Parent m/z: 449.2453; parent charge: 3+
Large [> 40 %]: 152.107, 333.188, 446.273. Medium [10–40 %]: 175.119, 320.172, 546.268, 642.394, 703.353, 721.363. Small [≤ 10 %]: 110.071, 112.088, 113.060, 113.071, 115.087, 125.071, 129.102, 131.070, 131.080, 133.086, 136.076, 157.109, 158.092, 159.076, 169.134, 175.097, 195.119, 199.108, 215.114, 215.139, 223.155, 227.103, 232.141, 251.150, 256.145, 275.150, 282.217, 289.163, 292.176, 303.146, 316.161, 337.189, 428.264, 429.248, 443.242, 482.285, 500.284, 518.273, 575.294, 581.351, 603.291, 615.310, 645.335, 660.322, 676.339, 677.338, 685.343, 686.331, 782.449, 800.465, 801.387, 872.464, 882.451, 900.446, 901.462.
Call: RYPEGTK(cr)LTGR (99%)
Modified residues: crotonylation on K7
Formula: C59H96N18O18
Calculated mass: 1344.7150 Da
Matched intensity: 48%
Bonds covered: 8 of 10
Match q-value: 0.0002
Observed mass: 1344.714 Da
Stretches of unproven order: R1-Y2, P3-E4
Identified fragments: 446.273 y4 | 333.188 y3 | 642.394 y5 | 320.172 b2 | 175.119 y1 | 546.268 b4 | 232.141 y2 | 603.291 b5 | 686.331 b6-18 | 158.092 y1-17 | 215.114 y2-17 | 136.076 immonium Y | 518.273 a4 | 428.264 y4-18 | 316.161 y3-17 | 292.176 a2 | 112.088 immonium R-17 | 157.109 y1-18 | 215.139 int(LT) | 575.294 a5 | 443.242 precursor-18^3 | 882.451 b7-18 | 303.146 b2-17 | 199.108 int(PE-28) | 782.449 y7-18 | 800.465 y7 | 227.103 int(PE) | 159.076 int(GT) | 429.248 y4-17 | 131.080 int(GT-28)

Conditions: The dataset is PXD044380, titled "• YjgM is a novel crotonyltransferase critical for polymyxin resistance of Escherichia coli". The sample was prepared from Escherichia coli. The sample: material: whole-cell protein; genotype: wild type; extract: crotonyl-lysine peptide enrichment. Proteins were cut into peptides with trypsin. Fragment spectra were generated by HCD and measured on Q Exactive.